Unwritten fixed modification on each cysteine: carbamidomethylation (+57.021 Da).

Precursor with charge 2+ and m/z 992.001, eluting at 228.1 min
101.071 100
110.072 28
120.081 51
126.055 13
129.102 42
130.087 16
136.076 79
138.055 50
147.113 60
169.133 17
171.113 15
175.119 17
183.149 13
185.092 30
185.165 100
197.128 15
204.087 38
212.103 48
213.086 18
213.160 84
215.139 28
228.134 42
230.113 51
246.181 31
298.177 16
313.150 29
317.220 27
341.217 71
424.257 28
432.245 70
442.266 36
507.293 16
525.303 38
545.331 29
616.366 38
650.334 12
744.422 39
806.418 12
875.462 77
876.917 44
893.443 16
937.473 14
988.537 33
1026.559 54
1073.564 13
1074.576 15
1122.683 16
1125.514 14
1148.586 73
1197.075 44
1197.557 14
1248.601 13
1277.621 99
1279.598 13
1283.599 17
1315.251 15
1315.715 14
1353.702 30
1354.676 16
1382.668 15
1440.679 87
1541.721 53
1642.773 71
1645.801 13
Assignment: LVQTTYECLMQAIDAVK
Probability: 99%
Chemical formula: C86H143N21O28S2 | Explained intensity: 68% | Backbone bonds with an ion: 15 of 16 | From protein: Methionine aminopeptidase 1 (METAP1, P53582) | Position in protein: 248-264 | Taxon: Homo sapiens | Order not fixed by the main ion series: L1-V2
Matched peaks:
mz,ion
101.071,imm. Q
129.102,y1-H2O
130.087,y1-NH3
136.076,imm. Y
147.113,y1
171.113,internal AV
185.165,a2
212.103,internal QT-H2O
213.160,b2
228.134,internal VQ
230.113,internal QT
246.181,y2
317.220,y3
341.217,b3
424.257,b4-H2O
432.245,y4
442.266,b4
525.303,b5-H2O
545.331,y5
616.366,y6
744.422,y7
875.462,y8
876.917,y15-H2O++
988.537,y9
1148.586,y10
1277.621,y11
1440.679,y12
1541.721,y13
1642.773,y14

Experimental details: The sample was obtained from Homo sapiens. Recorded for this sample: material: cell line; strain: TOV112DR. The protease used was trypsin. Precursors were fragmented using HCD.